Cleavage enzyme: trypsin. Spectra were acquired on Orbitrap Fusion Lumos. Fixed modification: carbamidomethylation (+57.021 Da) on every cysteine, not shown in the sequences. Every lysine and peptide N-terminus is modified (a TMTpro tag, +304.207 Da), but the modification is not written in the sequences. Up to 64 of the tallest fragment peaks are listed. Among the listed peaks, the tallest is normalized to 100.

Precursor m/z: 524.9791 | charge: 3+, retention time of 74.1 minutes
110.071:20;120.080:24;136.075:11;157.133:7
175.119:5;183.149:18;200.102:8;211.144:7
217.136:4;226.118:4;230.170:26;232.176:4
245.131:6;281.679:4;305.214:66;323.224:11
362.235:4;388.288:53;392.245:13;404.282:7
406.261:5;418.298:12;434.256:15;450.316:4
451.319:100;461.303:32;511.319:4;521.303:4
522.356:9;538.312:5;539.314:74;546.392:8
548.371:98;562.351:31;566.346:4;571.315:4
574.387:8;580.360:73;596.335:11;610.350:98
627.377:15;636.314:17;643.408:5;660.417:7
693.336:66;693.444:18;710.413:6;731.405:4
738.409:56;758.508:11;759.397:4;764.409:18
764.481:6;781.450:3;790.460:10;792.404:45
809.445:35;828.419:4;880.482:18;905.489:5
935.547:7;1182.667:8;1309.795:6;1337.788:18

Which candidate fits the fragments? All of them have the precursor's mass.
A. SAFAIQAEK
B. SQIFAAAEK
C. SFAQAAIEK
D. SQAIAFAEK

Candidate C: SFAQAAIEK.

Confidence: almost certain
Assignments: y1+ at 451.319, b3+ at 610.350, b2+ at 539.314, y2+ at 580.360, intact tag at 305.214, b4+ at 738.409, b5+ at 809.445, y2-H2O+ at 562.351, imm F at 120.080, y3+ at 693.444, b6+ at 880.482, b1+ at 392.245, internal-AQ at 200.102, y4+ at 764.481, a4+ at 710.413, y2-H2O++ at 281.679, a2+ at 511.319, b2-H2O+ at 521.303, a5+ at 781.450